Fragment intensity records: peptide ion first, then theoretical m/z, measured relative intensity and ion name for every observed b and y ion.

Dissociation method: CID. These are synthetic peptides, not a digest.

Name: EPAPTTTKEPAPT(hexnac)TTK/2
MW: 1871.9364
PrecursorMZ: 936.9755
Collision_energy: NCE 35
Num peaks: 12
478.240 10 b9++
750.388 20 y5+
788.409 60 y13++
823.928 20 y14++
826.430 999 b8+
872.454 140 y15++
918.478 60 y7+
955.473 10 b9+
1047.521 30 y8+
1123.563 10 b11+
1175.615 20 y9+
1276.663 10 y10+

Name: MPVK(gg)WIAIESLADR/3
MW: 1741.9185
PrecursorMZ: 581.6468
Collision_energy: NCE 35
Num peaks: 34
175.119 60 y1+
229.101 20 b2+
281.153 10 y5++
290.146 130 y2+
328.169 170 b3+
345.674 40 y6++
361.183 689 y3+
378.697 20 b5++
402.217 170 y7++
435.239 220 b6++
437.735 70 y8++
470.757 310 b7++
474.267 350 y4+
494.277 50 y9++
527.299 719 b8++
561.299 999 y5+
570.307 180 b4+
587.317 10 y10++
591.821 160 b9++
635.337 280 b10++
690.342 879 y6+
691.879 420 b11++
708.386 50 y11++
727.397 180 b12++
756.386 90 b5+
757.920 110 y12++
784.911 40 b13++
803.426 280 y7+
806.446 270 y13++
869.470 170 b6+
874.463 190 y8+
940.507 290 b7+
1053.591 90 b8+
1182.634 10 b9+

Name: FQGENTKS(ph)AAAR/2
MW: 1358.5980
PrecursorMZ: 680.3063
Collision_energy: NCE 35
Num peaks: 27
246.156 230 y2+
276.134 400 b2+
317.193 290 y3+
333.156 100 b3+
388.230 500 y4+
392.689 20 y7++
403.196 50 b7++
449.711 80 y8++
462.198 180 b4+
486.695 60 b8++
514.232 70 y9++
542.743 999 y10++
555.229 400 y5+
557.732 150 b10++
576.241 190 b5+
593.250 80 b11++
606.772 130 y11++
784.371 110 y7+
805.384 769 b7+
898.414 290 y8+
972.382 50 b8+
1027.457 30 y9+
1043.419 20 b9+
1084.478 500 y10+
1114.456 180 b10+
1185.494 120 b11+
1212.537 20 y11+

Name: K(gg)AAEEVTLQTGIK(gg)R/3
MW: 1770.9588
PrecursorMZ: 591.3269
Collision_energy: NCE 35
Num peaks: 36
175.119 50 y1+
257.635 20 b4++
265.674 30 y3++
294.185 30 y4++
314.182 100 b2+
322.156 10 b5++
344.709 190 y5++
371.690 40 b6++
385.219 90 b3+
408.738 160 y6++
417.257 310 y2+
422.214 230 b7++
465.280 220 y7++
478.756 310 b8++
514.262 100 b4+
515.804 180 y8++
530.341 360 y3+
542.785 340 b9++
565.338 90 y9++
587.362 400 y4+
621.820 90 b11++
629.859 30 y10++
643.305 150 b5+
678.362 60 b12++
688.410 999 y5+
694.381 90 y11++
729.899 270 y12++
742.373 380 b6+
765.418 70 y13++
799.431 430 b13++
816.469 519 y6+
843.421 500 b7+
929.553 70 y7+
956.505 250 b8+
1030.600 10 y8+
1084.563 90 b9+

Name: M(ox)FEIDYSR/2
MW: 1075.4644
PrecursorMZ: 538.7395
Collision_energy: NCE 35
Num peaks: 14
175.119 70 y1+
262.151 110 y2+
295.111 390 b2+
327.166 10 y5++
391.688 20 y6++
424.154 709 b3+
425.214 779 y3+
465.222 10 y7++
652.265 140 b5+
653.325 999 y5+
782.368 889 y6+
815.328 40 b6+
902.360 20 b7+
929.436 100 y7+

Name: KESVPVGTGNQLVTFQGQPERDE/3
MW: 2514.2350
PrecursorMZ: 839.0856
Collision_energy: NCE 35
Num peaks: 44
258.145 20 b2+
419.188 90 y3+
444.245 170 b4+
479.715 30 y8++
548.231 20 y4+
549.283 20 b11++
553.249 30 y9++
603.773 90 y10++
605.825 50 b12++
640.366 60 b6+
645.284 899 y5+
653.307 40 y11++
655.359 80 b13++
697.388 100 b7+
705.883 50 b14++
773.342 100 y6+
779.417 100 b15++
798.436 20 b8+
830.364 240 y7+
830.900 110 y14++
843.446 20 b16++
855.457 10 b9+
859.411 20 y15++
871.957 80 b17++
909.935 20 y16++
935.987 999 b18++
938.445 80 y17++
958.422 170 y8+
969.500 10 b10+
1036.506 380 y19++
1049.034 150 b20++
1086.040 10 y20++
1097.559 20 b11+
1105.491 100 y9+
1127.085 320 b21++
1129.556 20 y21++
1184.598 70 b22++
1194.077 10 y22++
1206.539 240 y10+
1210.643 40 b12+
1305.607 50 y11+
1309.711 70 b13+
1410.759 20 b14+
1557.827 10 b15+

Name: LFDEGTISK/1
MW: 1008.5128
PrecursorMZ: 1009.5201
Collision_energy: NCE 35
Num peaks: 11
347.229 100 y3+
376.187 100 b3+
448.277 100 y4+
505.298 629 y5+
562.251 40 b5+
634.341 999 y6+
663.298 260 b6+
749.368 529 y7+
776.383 150 b7+
863.415 110 b8+
896.436 130 y8+